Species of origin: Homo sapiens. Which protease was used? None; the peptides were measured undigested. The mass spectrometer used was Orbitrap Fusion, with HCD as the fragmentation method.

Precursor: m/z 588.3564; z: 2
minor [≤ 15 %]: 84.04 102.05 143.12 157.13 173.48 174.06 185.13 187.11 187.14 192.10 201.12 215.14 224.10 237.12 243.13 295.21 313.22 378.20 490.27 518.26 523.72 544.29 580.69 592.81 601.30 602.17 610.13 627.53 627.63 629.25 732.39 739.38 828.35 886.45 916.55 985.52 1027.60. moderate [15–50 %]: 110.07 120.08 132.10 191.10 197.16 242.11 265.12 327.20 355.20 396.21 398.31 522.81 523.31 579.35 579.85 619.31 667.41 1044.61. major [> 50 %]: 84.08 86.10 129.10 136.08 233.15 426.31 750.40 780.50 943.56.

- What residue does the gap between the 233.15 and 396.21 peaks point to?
  The gap equals 163.06 and corresponds to tyrosine (Y), which has a residue mass of 163.06.

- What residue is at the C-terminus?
  L/I (leucine or isoleucine).

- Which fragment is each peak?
  y1 at 132.10, y2 at 233.15, y3 at 396.21, y7 at 750.40, b3 at 313.22, b4 at 426.31, b7 at 667.41, b8 at 780.50, b9 at 943.56, b10 at 1044.61, b10²⁺ at 522.81, y2-H2O at 215.14, y3-H2O at 378.20, y7-H2O at 732.39, b3-H2O at 295.21, a4 at 398.31, p-H2O²⁺ at 579.35, int. LA-CO at 157.13, int. LA at 185.13, int. PSG-H2O at 224.10, int. YT-CO at 237.12, int. PSG at 242.11, int. YT at 265.12, int. IPSG at 355.20, int. PSGIY at 518.26, int. PSGIYT at 619.31, immonium K-NH3 at 84.08, immonium L/I at 86.10, immonium Y at 136.08

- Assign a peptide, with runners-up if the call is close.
  KLAIPSGIYTL (99%)

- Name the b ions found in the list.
  b3, b4, b7, b8, b9 and b10.

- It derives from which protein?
  UDP-N-acetylglucosamine transporter (SLC35A3, Q9Y2D2), residues 86 to 96.